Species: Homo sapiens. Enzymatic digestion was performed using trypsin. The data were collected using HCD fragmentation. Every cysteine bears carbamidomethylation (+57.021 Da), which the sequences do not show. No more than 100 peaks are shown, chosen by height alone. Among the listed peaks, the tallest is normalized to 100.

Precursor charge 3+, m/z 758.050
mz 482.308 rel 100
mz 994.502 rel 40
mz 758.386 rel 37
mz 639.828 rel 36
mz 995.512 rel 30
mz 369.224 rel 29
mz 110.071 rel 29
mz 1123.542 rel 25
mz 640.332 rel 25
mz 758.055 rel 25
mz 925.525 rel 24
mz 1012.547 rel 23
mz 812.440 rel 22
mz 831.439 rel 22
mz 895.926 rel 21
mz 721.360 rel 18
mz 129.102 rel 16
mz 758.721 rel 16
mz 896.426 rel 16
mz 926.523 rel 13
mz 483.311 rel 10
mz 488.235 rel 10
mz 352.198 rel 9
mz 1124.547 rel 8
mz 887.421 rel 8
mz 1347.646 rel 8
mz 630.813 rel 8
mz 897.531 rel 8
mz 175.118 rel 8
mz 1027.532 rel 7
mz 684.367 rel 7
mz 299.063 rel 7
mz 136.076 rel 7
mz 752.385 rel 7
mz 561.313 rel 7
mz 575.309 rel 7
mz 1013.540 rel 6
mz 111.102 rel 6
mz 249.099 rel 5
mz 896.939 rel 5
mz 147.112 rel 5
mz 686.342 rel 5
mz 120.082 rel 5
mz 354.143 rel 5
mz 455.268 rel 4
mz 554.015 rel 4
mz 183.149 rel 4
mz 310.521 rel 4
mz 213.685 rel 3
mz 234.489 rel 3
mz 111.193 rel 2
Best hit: NRLSAQAALSHEYFSDLPPR
Match probability: 0.99
Elemental formula: C100H154N30O31; Monoisotopic mass: 2271.1396 Da; Protein match: Cyclin-dependent kinase 14 (CDK14, O94921); Residues: 406-425; Order not fixed by the main ion series: N1-A8, S15-D16
Explained peaks:
mz,ion
482.308,y4
994.502,y8
758.386,p^3+i
639.828,b12^2
995.512,y8+i
369.224,y3
110.071,H immonium
1123.542,y9
640.332,b12^2+i
758.055,p^3
925.525,b9
1012.547,b10
812.440,b8
831.439,y7
895.926,b16^2
721.360,b13^2
758.721,p^3+2i
896.426,b16^2+i
926.523,b9+i
483.311,y4+i
352.198,y3-NH3
1124.547,y9+i
887.421,b16-NH3^2
1347.646,y11
630.813,y10^2
897.531,a9
175.118,y1
684.367,y6
136.076,Y immonium
752.385,p-NH3^3
575.309,b11^2
120.082,F immonium
354.143,int. SHE